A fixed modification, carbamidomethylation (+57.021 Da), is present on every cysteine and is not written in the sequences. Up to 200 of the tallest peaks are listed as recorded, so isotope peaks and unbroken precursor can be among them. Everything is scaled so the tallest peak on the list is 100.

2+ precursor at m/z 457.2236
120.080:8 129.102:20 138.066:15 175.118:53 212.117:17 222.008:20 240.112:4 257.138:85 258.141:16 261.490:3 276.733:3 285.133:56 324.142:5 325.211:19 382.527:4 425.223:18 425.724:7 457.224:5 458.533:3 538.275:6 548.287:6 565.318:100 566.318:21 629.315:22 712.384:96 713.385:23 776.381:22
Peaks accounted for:
ion	m/z
y1+ +R	175.118
y5+	629.315
y6+ +F	776.381
b2+ +HF	285.133
y5-CH4SO+	565.318
y6-CH4SO+	712.384
b3-H2O+	324.142
b5-CH4SO+	538.275
a2+	257.138
prec++	457.224
F immonium	120.080
a2+ isotope	258.141
y5-CH4SO+ isotope	566.318
y6-CH4SO+ isotope	713.385
Plausible peptides:
- HFGM(ox)LHR: strong
Modifications: oxidation on M4
Elemental formula: C40H60N14O9S
Monoisotopic mass: 912.4388 Da
Precursor mass error: -6.8 ppm
Bonds covered: 3 of 6
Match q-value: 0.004
From protein: Hsp90 co-chaperone Cdc37 (Cdc37, Q61081)
Protein's organism: Mus musculus
Precursor neutral mass: 912.433 Da
Stretches of unproven order: G3-H6

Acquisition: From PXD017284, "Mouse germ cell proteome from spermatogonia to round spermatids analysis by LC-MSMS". Organism of origin: Mus musculus. Experimental condition: material: male germ cells; fraction: fraction 5. enzyme=trypsin. The measurements used Q Exactive HF as the mass spectrometer and HCD for fragmentation.